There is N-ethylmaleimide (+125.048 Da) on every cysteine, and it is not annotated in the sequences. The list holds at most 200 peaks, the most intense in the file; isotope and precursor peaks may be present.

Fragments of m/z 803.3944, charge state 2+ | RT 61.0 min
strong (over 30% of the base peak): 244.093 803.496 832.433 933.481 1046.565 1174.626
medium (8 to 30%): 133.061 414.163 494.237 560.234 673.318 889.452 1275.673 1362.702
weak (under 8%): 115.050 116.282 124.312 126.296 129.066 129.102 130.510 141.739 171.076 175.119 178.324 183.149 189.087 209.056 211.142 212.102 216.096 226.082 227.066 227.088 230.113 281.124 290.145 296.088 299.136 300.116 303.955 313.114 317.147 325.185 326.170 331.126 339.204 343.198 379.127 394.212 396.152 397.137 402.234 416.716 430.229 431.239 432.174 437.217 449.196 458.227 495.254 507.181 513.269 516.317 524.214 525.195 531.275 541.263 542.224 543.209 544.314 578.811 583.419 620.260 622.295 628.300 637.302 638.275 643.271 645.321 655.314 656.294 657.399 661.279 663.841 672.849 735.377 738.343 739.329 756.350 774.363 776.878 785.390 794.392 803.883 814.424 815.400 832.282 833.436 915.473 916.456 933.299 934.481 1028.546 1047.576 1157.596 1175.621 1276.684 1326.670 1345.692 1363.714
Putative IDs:
#1 DQSTQITPLQGFDR (0.99)
Matched intensity: 77%; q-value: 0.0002
Assignments: y8 at 933.481, y7 at 832.433, y9 at 1046.565, b2 at 244.093, y10 at 1174.626, y12 at 1362.702, y11 at 1275.673, b4-H2O at 414.163, y4 at 494.237, b6 at 673.318, b5 at 560.234, b3 at 331.126, y8 M+1 at 934.481, y7 M+1 at 833.436, b3-H2O at 313.114, y1 at 175.119, b2-NH3 at 227.066, b5-H2O at 542.224, y5 at 622.295, b7 at 774.363, y10-NH3 at 1157.596, b6-H2O at 655.314, internal-QST at 317.147, internal-QST-H2O at 299.136, internal-TQ at 230.113, b7-H2O at 756.350, b4 at 432.174, y10 M+1 at 1175.621, y8-H2O at 915.473, b2-H2O at 226.082, y12 M+1 at 1363.714, y9 M+1 at 1047.576, b5-NH3 at 543.209, y2 at 290.145, internal-STQI at 430.229, y11 M+1 at 1276.684, internal-TQI at 343.198, y6 at 735.377, prec-H2O++ at 794.392, y3 at 437.217, y8-NH3 at 916.456, y7-NH3 at 815.400, internal-ST-H2O at 171.076, y12-H2O++ at 672.849, internal-PLQ at 339.204, y12-NH3 at 1345.692, a2 at 216.096, y9-H2O at 1028.546, y7-H2O at 814.424, y10-H2O++ at 578.811, b6-NH3 at 656.294, internal-ST at 189.087, a6 at 645.321, y7++ at 416.716, internal-TQ-H2O at 212.102, b2-H2O M+1 at 227.088

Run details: Organisms in this study: Yarrowia lipolytica and Rhodotorula toruloides. Cleaved with trypsin. Peptide fragmentation: HCD.